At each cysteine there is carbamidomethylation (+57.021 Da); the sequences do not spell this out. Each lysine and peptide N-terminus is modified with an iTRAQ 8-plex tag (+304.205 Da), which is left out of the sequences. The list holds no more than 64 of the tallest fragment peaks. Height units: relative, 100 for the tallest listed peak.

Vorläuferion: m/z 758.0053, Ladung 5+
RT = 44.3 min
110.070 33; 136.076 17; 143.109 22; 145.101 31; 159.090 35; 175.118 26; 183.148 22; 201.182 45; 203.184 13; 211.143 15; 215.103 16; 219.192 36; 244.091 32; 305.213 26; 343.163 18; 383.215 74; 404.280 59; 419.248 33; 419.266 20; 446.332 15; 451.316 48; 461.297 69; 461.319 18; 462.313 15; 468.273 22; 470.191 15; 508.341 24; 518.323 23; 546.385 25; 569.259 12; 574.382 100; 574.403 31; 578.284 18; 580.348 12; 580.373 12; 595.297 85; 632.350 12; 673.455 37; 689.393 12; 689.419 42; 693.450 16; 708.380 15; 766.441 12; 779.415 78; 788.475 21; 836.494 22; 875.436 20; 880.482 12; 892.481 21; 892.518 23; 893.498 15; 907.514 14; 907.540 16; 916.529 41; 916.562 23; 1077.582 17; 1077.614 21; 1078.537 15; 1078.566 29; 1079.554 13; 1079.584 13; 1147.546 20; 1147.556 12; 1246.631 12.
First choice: VGIVDQVVPEDQVHSTALSVMAQWLAIPDHAR (strong)
Modified residues: only the fixed ones | Calculated monoisotopic mass: 3784.9877 Da | Share of listed intensity explained: 51% | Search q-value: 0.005 | From protein: Enoyl-CoA delta isomerase 1 (ECI1, A0ABI7WFY7) | Protein positions: 350-381 | Organism: Felis catus | Neutral mass: 3784.990 Da | Residues whose order the peaks leave open: V7-Q23, W24-L25, P28-D29, H30-A31
Identified fragments:
- y1, 175.118
- y3, 383.215
- y5, 595.297
- y6, 708.380
- y7, 779.415
- y9, 1078.566
- b1, 404.280
- b2, 461.297
- b3, 574.382
- b4, 673.455
- b5, 788.475
- b6, 916.529
- b21-NH3++, 1246.631
- a3, 546.385
- internal-IP-CO, 183.148
- internal-IP, 211.143
- internal-VD, 215.103
- internal-DQ, 244.091
- internal-VDQ, 343.163
- internal-PEDQV, 569.259
- H immonium, 110.070
- W immonium, 159.090
- whole tag, 305.213

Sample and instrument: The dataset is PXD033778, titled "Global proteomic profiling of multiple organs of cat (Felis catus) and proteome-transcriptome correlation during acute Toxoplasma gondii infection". Species of origin: Felis catus. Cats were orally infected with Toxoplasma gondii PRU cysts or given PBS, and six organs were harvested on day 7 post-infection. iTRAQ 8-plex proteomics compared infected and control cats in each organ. The sample: time: 7 days post-infection. Protease used: trypsin. Which instrument? TripleTOF 5600.